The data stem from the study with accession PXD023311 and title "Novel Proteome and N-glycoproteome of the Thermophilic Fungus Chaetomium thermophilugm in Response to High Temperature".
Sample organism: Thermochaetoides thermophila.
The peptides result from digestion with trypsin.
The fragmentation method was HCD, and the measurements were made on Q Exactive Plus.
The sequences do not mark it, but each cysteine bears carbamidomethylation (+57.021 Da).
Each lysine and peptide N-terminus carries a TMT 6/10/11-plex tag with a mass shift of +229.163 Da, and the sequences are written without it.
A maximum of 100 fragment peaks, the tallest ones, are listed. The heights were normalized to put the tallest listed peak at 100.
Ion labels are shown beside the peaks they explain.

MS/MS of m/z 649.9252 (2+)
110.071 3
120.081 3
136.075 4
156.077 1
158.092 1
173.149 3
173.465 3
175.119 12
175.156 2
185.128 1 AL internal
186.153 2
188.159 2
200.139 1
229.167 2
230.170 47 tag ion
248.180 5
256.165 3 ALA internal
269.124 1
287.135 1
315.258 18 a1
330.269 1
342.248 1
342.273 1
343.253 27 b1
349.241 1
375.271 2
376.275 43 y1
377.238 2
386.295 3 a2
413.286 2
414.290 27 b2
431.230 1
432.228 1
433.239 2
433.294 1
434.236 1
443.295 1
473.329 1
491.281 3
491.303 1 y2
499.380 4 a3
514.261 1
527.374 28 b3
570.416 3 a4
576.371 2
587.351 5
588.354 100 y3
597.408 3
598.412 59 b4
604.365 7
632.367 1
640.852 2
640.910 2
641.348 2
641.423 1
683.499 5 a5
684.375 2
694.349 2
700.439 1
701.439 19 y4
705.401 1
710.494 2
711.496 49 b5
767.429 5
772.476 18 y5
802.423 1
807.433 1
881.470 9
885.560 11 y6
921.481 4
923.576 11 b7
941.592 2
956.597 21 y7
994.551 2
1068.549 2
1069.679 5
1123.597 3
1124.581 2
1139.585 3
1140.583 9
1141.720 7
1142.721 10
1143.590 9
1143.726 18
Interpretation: IALAIPDK
How sure: 99%
Competing matches: n/a
Mods: only the fixed ones
Molecular formula: C55[13C]8H109N11[15N]2O15
Mass error: -1.3 ppm
Bonds covered: 7 of 7
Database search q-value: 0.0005
From protein: Nuclear segregation protein (Bfr1)-like protein (CTHT_0030150, G0S3P7)
Taxon: Chaetomium thermophilum
Measured neutral mass: 1297.836 Da
Probable co-eluting peptide: FNLYNIER/2 at m/z 649.36, with y1 175.119, b2 491.281, b3 604.365, y5 694.349, b4 767.429, y6 807.433, b5 881.470, y7 921.481, b6 994.551, b7 1123.597